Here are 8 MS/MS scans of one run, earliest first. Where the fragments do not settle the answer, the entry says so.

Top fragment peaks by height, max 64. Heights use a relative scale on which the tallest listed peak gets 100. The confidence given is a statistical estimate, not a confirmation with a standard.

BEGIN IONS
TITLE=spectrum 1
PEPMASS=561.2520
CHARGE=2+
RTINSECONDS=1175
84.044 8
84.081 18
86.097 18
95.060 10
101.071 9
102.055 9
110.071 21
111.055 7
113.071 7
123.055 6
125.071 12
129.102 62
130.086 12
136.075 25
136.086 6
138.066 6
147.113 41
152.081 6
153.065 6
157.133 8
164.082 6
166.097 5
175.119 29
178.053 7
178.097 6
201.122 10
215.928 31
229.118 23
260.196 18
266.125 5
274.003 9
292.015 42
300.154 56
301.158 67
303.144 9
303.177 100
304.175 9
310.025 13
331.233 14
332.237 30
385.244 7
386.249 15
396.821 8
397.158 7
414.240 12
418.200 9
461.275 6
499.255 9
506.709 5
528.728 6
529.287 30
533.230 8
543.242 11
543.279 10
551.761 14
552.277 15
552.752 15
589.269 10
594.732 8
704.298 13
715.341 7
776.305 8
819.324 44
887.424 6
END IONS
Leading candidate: [+26.0157]-YRQDDDQR [45%]; alternatively something else [55%]
What each peak is: 175.119 = y1+ +R, 303.177 = y2+ +Q, 418.200 = y3+ +D, 533.230 = y4+ +D, 589.269 = b4+, 704.298 = b5+ +D, 819.324 = b6+ +D, 84.044 = Q-NH3 immonium, 101.071 = Q immonium, 136.075 = Y immonium

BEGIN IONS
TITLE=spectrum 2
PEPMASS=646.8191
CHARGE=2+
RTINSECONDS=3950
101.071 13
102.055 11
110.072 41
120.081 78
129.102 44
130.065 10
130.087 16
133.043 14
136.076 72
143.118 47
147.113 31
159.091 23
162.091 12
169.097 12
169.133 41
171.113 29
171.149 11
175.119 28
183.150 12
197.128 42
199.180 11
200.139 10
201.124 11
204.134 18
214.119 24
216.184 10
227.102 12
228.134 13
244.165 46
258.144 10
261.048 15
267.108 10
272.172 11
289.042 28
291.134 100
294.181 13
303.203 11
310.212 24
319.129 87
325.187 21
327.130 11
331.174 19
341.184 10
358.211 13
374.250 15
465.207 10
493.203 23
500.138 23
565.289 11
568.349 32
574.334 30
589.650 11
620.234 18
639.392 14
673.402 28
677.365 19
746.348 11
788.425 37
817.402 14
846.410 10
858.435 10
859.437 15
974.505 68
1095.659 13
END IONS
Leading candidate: [+26.0157]-YEWDVAEARK [65%]; alternatively something else [35%]
What each peak is: 147.113 = y1+ +K, 374.250 = y3+ +AR, 574.334 = y5+ +AE, 673.402 = y6+ +V, 788.425 = y7+ +D, 974.505 = y8+ +W, 319.129 = b2+ +[+26.0157]-YE, 620.234 = b4+ +WD, 129.102 = y1-H2O+, 130.087 = y1-NH3+, 162.091 = a1+, 291.134 = a2+, 102.055 = E immonium, 136.076 = Y immonium, 159.091 = W immonium

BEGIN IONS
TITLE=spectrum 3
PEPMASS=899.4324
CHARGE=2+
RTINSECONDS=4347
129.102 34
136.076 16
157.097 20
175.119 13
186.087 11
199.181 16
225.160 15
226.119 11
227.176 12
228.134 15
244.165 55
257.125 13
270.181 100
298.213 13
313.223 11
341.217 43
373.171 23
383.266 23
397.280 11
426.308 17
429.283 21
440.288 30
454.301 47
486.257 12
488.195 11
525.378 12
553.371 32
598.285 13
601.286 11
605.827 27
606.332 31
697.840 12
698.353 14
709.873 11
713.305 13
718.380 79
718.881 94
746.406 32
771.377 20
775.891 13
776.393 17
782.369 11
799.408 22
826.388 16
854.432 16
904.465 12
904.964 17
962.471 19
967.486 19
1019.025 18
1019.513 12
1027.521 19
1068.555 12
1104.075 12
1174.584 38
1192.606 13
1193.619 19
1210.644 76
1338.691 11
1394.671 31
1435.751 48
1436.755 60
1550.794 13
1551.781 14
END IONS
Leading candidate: GAGAFGYFEVTH[+57.0215]DITR [40%]; alternatively GAGAFGYFEVTHD[+57.0215]ITR [30%]; alternatively something else [30%]
The site of the modification is ambiguous.
What each peak is for the first candidate: 175.119 = y1+ +R, 698.353 = y5+, 799.408 = y6+ +T, 1027.521 = y8+ +EV, 1174.584 = y9+ +F, 1394.671 = y11+ +GY, 697.840 = y11++, 771.377 = y12++ +F, 186.087 = b3+ +GAG, 257.125 = b4+ +A, 826.388 = y14-H2O++, 136.076 = Y immonium

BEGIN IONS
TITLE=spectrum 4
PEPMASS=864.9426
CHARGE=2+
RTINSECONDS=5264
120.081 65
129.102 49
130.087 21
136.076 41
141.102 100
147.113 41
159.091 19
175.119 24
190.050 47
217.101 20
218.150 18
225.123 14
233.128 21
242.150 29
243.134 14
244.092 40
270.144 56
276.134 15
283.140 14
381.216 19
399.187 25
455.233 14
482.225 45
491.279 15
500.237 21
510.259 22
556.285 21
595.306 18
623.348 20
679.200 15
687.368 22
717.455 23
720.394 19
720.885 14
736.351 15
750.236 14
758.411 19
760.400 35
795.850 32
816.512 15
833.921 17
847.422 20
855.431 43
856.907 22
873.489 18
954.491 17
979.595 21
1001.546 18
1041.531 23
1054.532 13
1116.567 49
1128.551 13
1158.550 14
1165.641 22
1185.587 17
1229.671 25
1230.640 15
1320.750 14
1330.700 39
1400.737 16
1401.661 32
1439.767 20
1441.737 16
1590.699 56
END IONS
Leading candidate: [+27.9949]-QLETIDQLHLEYAK [90%]
Calculated monoisotopic mass: 1727.8730 Da | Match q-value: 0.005 | Source protein: Alpha-actinin-4 (Actn4, P57780)
What each peak is: 147.113 = y1+ +K, 218.150 = y2+ +A, 381.216 = y3+ +Y, 510.259 = y4+ +E, 623.348 = y5+ +L, 760.400 = y6+ +H, 873.489 = y7+ +L, 1001.546 = y8+ +Q, 1116.567 = y9+ +D, 1229.671 = y10+ +I, 1330.700 = y11+ +T, 270.144 = b2+ +[+27.9949]-QL, 399.187 = b3+ +E, 500.237 = b4+ +T, 129.102 = y1-H2O+, 130.087 = y1-NH3+, 1441.737 = y12-H2O+, 482.225 = b4-H2O+, 595.306 = b5-H2O+, 242.150 = a2+, 136.076 = Y immonium

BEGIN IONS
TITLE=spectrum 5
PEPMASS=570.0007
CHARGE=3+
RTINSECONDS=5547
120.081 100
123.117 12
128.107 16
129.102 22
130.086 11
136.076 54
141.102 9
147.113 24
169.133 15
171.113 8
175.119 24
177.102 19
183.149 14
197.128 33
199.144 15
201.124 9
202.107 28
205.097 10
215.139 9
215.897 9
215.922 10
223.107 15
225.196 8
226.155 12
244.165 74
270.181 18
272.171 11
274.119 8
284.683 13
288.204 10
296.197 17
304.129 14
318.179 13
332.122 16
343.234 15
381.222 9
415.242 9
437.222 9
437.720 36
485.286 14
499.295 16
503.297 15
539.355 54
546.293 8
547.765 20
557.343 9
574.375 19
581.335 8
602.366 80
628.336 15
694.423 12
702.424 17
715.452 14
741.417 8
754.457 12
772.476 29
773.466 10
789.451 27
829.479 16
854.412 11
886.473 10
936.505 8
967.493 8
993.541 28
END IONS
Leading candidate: [+57.0215]-KGIFVIGFSYPVVPK [60%]; alternatively K[+57.0215]GIFVIGFSYPVVPK [5%]; alternatively something else [35%]
The site of the modification is ambiguous.
What each peak is for the first candidate: 147.113 = y1+ +K, 244.165 = y2+ +P, 343.234 = y3+ +V, 539.355 = y5+ +PV, 270.181 = y5++, 702.424 = y6+ +Y, 789.451 = y7+ +S, 993.541 = y9+ +GF, 503.297 = b4+, 602.366 = b5+ +V, 715.452 = b6+ +I, 772.476 = b7+ +G, 129.102 = y1-H2O+, 130.086 = y1-NH3+, 226.155 = y2-H2O+, 485.286 = b4-H2O+, 754.457 = b7-H2O+, 574.375 = a5+, 169.133 = internal PV-CO, 171.113 = internal GI, 177.102 = internal GF-CO, 197.128 = internal PV, 199.144 = internal VV, 205.097 = internal GF, 296.197 = internal PVV, 318.179 = internal GIF, 120.081 = F immonium, 136.076 = Y immonium

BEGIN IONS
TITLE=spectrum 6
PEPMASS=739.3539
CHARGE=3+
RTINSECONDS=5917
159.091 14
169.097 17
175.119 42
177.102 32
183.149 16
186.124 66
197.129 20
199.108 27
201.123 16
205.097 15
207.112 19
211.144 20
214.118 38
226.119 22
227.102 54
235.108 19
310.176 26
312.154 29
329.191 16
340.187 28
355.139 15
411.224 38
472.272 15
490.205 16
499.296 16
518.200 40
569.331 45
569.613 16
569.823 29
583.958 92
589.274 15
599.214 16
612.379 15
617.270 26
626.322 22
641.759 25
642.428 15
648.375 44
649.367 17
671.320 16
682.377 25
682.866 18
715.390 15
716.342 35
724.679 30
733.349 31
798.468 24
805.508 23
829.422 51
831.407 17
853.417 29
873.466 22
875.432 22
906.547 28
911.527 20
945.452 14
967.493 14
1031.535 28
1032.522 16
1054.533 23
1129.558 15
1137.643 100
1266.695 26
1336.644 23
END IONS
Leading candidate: GFFDPNTHENLTYLQLLR + a calcium ion in place of two protons (+37.947 Da) (site open) [40%]; alternatively something else [60%]
What each peak is: 175.119 = y1+ +R, 642.428 = y5+, 906.547 = y7+ +TY, 875.432 = y14++, 671.320 = y16+++ +FD, 205.097 = b2+ +GF, 599.214 = b10++, 177.102 = a2+, 733.349 = p-H2O+++

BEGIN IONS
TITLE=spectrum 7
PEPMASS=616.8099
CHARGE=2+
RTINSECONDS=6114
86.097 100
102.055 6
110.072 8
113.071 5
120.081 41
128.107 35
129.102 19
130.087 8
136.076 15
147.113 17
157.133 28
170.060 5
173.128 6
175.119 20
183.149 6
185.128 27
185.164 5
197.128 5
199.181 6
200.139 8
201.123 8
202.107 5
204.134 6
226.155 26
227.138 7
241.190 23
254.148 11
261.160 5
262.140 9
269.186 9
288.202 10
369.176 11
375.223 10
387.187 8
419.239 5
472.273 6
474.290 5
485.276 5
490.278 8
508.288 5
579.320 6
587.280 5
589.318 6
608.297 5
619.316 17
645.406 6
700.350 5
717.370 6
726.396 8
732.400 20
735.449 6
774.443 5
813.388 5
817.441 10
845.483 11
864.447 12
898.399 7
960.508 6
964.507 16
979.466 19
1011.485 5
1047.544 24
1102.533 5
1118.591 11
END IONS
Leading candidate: [+26.0157]-NLDFQDVLDK [85%]; alternatively something else [15%]
Calculated monoisotopic mass: 1231.6085 Da | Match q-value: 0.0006 | Source protein: RNA-splicing ligase RtcB homolog (Rtcb, Q99LF4)
What each peak is: 147.113 = y1+ +K, 262.140 = y2+ +D, 375.223 = y3+ +L, 474.290 = y4+ +V, 589.318 = y5+ +D, 717.370 = y6+ +Q, 864.447 = y7+ +F, 979.466 = y8+ +D, 254.148 = b2+ +[+26.0157]-NL, 369.176 = b3+ +D, 129.102 = y1-H2O+, 130.087 = y1-NH3+, 700.350 = y6-NH3+, 113.071 = a1+, 226.155 = a2+, 608.297 = p-NH3++, 86.097 = L/I immonium, 120.081 = F immonium

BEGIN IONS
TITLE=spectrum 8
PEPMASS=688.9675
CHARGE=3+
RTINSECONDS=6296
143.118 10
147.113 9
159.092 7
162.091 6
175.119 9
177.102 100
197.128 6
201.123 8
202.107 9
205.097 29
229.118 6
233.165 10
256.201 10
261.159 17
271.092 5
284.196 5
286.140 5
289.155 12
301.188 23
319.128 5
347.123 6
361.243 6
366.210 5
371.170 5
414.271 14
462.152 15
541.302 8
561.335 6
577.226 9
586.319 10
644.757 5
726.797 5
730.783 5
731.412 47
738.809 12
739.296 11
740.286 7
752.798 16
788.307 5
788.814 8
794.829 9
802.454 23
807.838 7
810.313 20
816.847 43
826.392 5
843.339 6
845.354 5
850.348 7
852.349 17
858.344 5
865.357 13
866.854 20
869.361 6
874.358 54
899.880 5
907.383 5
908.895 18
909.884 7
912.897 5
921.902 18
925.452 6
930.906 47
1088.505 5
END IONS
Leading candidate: unidentified

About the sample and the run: The material is from Mus musculus. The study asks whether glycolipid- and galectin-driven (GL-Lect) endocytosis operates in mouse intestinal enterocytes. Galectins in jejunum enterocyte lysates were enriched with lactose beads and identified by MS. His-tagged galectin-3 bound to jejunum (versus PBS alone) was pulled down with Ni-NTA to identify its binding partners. Recorded for this sample: strain: C57BL/6; material: jejunum enterocytes. Peptides were generated by digestion with trypsin. Precursors were fragmented using HCD.